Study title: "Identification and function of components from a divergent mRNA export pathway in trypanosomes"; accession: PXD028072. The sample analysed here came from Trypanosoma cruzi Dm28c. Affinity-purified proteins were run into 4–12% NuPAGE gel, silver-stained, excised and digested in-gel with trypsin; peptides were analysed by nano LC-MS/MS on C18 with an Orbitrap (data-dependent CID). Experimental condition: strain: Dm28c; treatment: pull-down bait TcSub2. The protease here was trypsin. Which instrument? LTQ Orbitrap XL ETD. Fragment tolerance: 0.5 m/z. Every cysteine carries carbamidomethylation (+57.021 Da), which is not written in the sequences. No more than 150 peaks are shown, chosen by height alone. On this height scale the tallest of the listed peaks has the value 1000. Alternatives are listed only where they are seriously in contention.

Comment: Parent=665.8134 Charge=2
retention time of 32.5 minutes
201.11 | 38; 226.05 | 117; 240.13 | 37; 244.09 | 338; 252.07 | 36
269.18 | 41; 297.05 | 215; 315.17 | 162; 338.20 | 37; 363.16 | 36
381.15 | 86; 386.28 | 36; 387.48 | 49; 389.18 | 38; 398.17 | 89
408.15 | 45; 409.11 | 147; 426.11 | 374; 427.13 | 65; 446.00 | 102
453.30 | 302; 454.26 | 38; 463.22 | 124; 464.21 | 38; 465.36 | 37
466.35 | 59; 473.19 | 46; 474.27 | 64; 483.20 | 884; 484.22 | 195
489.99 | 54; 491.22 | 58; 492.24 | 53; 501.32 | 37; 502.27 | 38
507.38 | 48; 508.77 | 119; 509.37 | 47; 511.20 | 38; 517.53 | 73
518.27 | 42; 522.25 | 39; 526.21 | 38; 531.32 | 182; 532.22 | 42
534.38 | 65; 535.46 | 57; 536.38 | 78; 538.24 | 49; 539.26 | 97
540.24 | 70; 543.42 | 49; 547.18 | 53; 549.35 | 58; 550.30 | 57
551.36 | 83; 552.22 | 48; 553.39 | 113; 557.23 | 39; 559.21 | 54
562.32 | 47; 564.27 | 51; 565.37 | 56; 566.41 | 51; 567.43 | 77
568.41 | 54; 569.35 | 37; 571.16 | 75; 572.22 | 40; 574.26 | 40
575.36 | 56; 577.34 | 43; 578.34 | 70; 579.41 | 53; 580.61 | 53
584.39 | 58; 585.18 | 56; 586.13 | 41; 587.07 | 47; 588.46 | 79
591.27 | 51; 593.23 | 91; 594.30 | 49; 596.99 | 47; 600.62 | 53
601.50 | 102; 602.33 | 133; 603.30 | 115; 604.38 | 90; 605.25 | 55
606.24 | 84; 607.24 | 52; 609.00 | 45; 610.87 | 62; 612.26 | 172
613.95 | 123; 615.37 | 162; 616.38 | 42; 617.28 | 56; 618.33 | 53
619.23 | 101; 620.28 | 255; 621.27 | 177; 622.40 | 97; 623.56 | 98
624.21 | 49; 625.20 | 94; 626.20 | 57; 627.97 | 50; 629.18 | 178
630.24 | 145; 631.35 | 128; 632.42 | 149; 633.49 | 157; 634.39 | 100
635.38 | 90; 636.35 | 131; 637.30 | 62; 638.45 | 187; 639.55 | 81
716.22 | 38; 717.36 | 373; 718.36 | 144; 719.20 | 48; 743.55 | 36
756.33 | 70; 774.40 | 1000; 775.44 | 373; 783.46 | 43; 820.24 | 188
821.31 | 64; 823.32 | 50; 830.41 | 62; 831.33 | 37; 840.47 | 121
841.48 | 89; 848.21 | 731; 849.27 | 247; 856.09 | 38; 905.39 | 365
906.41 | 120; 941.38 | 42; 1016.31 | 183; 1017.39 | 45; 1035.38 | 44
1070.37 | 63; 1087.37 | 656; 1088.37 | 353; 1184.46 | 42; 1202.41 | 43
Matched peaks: 226.05: b2 | 244.09: y2 | 297.05: b3 | 315.17: y3 | 398.17: a4 | 408.15: b4-18 | 409.11: b4-17 | 426.11: b4 | 427.13: b4 isotope | 453.30: y9^2+ | 483.20: y5 | 484.22: y5 isotope | 508.77: b10^2+ or y10-18^2+ | 553.39: y11^2+ | 620.28: y6 | 717.36: y7 | 718.36: y7 isotope | 774.40: y8 | 775.44: y8 isotope | 820.24: a8 | 848.21: b8 | 849.27: b8 isotope | 905.39: y9 | 906.41: y9 isotope | 1016.31: b10 | 1070.37: b11-17 | 1087.37: b11 | 1088.37: b11 isotope | 1184.46: b12
Likeliest peptide: (-17.03)-QNAEMGPHPAAPK
Probability correct: 0.99
Modified residues: cyclisation to pyroglutamate on the N-terminus; Chemical formula: C57H87N17O18S; Calculated mass: 1329.6136 Da; Error: -1.0 ppm; Explained intensity: 50%; Bond coverage: 10 of 12; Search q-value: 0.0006; Protein: Branchpoint-bridging protein (TCDM_02938, V5B558); Location: 140-152; Precursor neutral mass: 1329.612 Da